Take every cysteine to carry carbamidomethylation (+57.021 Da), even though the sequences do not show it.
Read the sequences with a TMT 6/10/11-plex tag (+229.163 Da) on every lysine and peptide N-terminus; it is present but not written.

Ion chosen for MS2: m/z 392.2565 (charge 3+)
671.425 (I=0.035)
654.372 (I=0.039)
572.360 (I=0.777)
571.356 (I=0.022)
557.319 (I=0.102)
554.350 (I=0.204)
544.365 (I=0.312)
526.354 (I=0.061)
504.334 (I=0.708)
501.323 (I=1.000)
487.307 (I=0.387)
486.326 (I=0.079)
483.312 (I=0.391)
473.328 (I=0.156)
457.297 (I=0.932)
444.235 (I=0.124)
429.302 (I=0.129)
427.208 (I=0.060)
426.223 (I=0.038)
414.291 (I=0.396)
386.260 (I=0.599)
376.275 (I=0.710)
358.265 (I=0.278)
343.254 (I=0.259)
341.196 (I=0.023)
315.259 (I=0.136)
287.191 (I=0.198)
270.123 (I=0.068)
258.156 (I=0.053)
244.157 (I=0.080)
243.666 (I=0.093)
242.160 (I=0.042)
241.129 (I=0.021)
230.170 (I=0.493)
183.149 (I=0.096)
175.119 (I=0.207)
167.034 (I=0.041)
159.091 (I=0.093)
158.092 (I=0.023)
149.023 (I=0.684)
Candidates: {"IASAVQK": "95%"}
Calculated mass: 1173.7487 Da
Mass error: -0.9 ppm
Share of listed intensity explained: 63%
Observed mass: 1173.748 Da
Residues whose order the peaks leave open: none
Interpreted peaks:
whole tag: 230.170
y2-NH3(2+): 244.157
a1: 315.259
b1: 343.254
y1-H2O: 358.265
y1: 376.275
b2: 414.291
a3: 473.328
b3-H2O: 483.312
y2-H2O: 486.326
y2-NH3: 487.307
b3: 501.323
y2: 504.334
a4: 544.365
b4-H2O: 554.350
b4: 572.360
b5: 671.425

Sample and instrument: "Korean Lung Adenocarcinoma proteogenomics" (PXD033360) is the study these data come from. Source species: Homo sapiens. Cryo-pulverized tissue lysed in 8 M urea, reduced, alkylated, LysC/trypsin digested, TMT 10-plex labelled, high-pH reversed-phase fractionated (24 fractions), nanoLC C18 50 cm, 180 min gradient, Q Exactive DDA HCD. Experimental condition: material: lung tissue; clinical group: never-smoker lung adenocarcinoma without EGFR or ALK alteration; extract: tryptic peptides, high-pH reversed-phase fraction, global proteome; fraction: 18. The protein sample was treated with trypsin for digestion. These are HCD spectra acquired on Q Exactive.